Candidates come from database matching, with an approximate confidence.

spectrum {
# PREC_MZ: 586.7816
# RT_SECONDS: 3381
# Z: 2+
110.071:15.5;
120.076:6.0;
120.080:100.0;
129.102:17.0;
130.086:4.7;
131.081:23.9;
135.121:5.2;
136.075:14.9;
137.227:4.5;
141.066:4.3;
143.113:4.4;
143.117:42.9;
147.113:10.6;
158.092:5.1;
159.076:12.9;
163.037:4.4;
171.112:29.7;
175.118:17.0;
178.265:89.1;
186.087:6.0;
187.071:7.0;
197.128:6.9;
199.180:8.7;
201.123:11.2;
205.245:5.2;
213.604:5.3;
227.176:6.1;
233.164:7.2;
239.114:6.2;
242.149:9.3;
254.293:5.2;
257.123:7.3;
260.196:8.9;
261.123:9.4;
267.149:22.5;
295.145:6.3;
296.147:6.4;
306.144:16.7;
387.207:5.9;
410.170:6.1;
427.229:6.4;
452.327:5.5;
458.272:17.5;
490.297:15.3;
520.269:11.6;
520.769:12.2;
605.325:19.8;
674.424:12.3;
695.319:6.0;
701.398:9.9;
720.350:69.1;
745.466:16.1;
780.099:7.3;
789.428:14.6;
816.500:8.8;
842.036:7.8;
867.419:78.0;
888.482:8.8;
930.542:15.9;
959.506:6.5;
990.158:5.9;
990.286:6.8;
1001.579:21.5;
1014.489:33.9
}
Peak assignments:
imm(F) 120.080
a2 131.081
b2-H2O 141.066
y1-NH3 158.092
b2 159.076
y1 175.118
b3 306.144
internal FFD 410.170
y4 490.297
y5 605.325
y6 720.350
y7 867.419
y8 1014.489
Putative peptide: SAFFDDLTTR
P(correct): 0.99
Lower-ranked matches: -
Formula: C52H77N13O18; Calculated monoisotopic mass: 1171.5510 Da; Precursor error: -2.0 ppm; Share of listed intensity explained: 40%; Source protein: Protein piccolo (PCLO, A0A8I5NH78); Position in protein: 1465-1474; Residues whose order the peaks leave open: S1-A2, L7-T9

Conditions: Recorded for this sample: organism: Papio (baboon). Enzyme used for proteolysis: trypsin. Setup: Orbitrap Fusion Lumos, HCD.